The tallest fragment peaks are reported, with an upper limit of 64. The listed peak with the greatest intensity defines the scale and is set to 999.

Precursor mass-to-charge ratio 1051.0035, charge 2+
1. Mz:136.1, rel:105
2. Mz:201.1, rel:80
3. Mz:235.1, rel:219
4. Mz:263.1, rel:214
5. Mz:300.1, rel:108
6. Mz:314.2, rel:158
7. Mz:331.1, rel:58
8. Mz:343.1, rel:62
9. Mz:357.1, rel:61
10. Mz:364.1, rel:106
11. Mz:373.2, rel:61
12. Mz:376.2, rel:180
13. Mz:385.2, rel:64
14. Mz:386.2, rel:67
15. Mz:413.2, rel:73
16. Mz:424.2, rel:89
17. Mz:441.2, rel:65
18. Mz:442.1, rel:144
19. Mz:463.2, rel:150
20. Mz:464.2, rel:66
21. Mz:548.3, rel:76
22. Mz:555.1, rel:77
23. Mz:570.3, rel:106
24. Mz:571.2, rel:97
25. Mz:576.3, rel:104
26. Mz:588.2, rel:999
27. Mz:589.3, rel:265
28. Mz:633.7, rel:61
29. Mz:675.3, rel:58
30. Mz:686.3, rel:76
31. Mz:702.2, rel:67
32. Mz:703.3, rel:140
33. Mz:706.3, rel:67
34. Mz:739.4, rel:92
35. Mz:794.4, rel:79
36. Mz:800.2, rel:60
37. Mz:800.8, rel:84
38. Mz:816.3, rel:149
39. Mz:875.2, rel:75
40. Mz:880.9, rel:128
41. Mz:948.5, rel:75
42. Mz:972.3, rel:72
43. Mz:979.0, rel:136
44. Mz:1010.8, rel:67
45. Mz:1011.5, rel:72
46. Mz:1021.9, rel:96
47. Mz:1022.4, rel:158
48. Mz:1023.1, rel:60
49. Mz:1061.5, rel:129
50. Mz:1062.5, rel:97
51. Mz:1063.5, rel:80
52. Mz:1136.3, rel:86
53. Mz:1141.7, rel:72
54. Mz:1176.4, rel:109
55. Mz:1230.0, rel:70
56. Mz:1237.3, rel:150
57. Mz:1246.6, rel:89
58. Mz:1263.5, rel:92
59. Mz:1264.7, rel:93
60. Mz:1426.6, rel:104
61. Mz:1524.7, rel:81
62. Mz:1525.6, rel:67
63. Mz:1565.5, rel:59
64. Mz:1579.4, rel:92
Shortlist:
  YVIEAVYSDGTSIDPTQDK: 99%
Share of listed intensity explained: 48%; Cleavages seen: 10 of 18; Protein: Twin-arginine translocation pathway signal (Tery_4464, Q10WC3); Residues: 277-295; Measured neutral mass: 2099.992 Da; Stretches of unproven order: Y1-V2, E4-A5, G10-S12, P15-K19
Marked peaks:
a2 235.1
b2 263.1
y3-NH3 373.2
b3 376.2
a5 548.3
y5-H2O 570.3
b5 576.3
y5 588.2
y5 13C 589.3
b6 675.3
y6-NH3 686.3
y6 703.3
y7 816.3
b9-H2O 1022.4
y10 1061.5
y10 13C 1062.5
y11 1176.4
y12-NH3 1246.6
y12 1263.5
y13 1426.6

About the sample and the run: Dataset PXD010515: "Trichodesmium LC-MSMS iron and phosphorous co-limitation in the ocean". The specimen is from Trichodesmium erythraeum IMS101. Proteins were subjected to digestion with trypsin. Mass spectrometer: Orbitrap Fusion. The fragment scans are low resolution (about ±0.5 m/z).